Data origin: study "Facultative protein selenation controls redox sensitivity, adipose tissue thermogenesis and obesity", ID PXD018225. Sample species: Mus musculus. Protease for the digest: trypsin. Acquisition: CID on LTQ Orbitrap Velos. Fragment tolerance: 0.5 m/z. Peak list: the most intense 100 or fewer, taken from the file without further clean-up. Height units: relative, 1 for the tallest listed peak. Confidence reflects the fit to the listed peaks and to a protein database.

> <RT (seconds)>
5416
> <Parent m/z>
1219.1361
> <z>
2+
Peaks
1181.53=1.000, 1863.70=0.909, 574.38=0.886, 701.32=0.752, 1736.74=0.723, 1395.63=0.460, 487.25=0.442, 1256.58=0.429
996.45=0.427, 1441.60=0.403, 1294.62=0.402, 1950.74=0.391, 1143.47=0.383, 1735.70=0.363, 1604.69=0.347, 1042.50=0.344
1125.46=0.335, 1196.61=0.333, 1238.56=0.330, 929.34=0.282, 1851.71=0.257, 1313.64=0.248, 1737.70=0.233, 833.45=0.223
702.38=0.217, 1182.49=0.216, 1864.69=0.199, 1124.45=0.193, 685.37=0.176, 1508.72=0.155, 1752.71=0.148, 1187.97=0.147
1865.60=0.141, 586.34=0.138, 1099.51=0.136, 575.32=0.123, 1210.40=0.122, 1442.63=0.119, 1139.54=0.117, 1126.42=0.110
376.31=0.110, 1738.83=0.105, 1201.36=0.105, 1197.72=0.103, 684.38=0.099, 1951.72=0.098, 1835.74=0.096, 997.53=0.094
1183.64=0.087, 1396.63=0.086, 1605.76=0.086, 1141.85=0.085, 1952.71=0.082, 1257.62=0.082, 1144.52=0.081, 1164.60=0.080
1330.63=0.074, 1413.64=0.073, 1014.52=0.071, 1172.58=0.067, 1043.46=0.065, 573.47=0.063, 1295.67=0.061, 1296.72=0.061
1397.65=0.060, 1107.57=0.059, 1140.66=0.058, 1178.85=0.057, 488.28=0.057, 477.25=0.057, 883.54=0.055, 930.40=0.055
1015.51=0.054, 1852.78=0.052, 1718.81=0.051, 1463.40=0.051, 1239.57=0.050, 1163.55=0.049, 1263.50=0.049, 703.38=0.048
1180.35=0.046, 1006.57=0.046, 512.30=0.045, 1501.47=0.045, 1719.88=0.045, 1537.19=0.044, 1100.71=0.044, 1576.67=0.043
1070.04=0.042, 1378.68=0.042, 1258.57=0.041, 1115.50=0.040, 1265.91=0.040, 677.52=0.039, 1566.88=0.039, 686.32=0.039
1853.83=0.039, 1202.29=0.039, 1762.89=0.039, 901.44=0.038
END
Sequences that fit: {"(tmt)-AADVDC(nem)LTLGQYMQPTK(tmt)": 0.99}
Calculated mass: 2436.2435 Da | Share of listed intensity explained: 81% | Bond coverage: 14 of 16 | Protein's organism: Mus musculus | Residues the ladder does not order: A1-D3
Identified fragments:
- 1181.53: y8
- 1863.70: b14
- 574.38: y3
- 701.32: b5
- 1736.74: y12
- 1395.63: y10
- 487.25: b3
- 1256.58: b9
- 996.45: y6
- 1441.60: b11
- 1294.62: y9
- 1950.74: y14
- 1143.47: b8
- 1735.70: b13
- 1604.69: b12
- 1042.50: b7
- 1125.46: b8-H2O
- 1238.56: b9-H2O
- 929.34: b6
- 1851.71: y13
- 1313.64: b10
- 1737.70: y12 isotope
- 833.45: y5
- 702.38: y4
- 1182.49: y8 isotope
- 1864.69: b14 isotope
- 1124.45: y7
- 685.37: y4-NH3
- 1508.72: y11
- 586.34: b4
- 575.32: y3 isotope
- 1442.63: b11 isotope
- 1126.42: b8-H2O isotope
- 376.31: y1
- 684.38: y4-H2O
- 1951.72: y14 isotope
- 997.53: y6 isotope
- 1396.63: y10 isotope
- 1605.76: b12 isotope
- 1257.62: b9 isotope
- 1144.52: b8 isotope
- 1164.60: y8-NH3
- 1413.64: a11
- 1014.52: a7
- 1043.46: b7 isotope
- 1107.57: y7-NH3
- 488.28: b3 isotope
- 477.25: y2
- 930.40: b6 isotope
- 1852.78: y13 isotope
- 1163.55: y8-H2O
- 703.38: y4 isotope
- 1576.67: a12
- 1378.68: y10-NH3
- 1115.50: a8
- 686.32: y4-NH3 isotope
- 901.44: a6